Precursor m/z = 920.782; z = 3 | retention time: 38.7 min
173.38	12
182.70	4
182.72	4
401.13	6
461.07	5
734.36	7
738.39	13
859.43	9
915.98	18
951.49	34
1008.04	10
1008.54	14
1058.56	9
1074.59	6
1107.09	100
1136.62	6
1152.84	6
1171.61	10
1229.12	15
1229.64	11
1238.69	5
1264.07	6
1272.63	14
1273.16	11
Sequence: ESSDQ[Deamidated]PTLAIEELDNSDFVQRPLR
Certainty: fairly confident, 90%
Mods: deamidation on Q5 | Order taken from the database: E1-S2, E11-R24
Assigned peaks: 859.43 is y14++, 915.98 is y15++, 951.49 is y16++, 1008.04 is y17++, 1058.56 is y18++, 1107.09 is y19++, 1171.61 is y20++, 1229.12 is y21++, 1272.63 is y22++, 401.13 is b4-H2O, 1008.54 is y17++ 13C

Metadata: The sample under study is from Ferrimicrobium acidiphilum DSM 19497. Conditions of this sample: strain: DSM 19497; material: cells. Enzyme: trypsin. MS2 spectra: HCD, acquired on Orbitrap Fusion.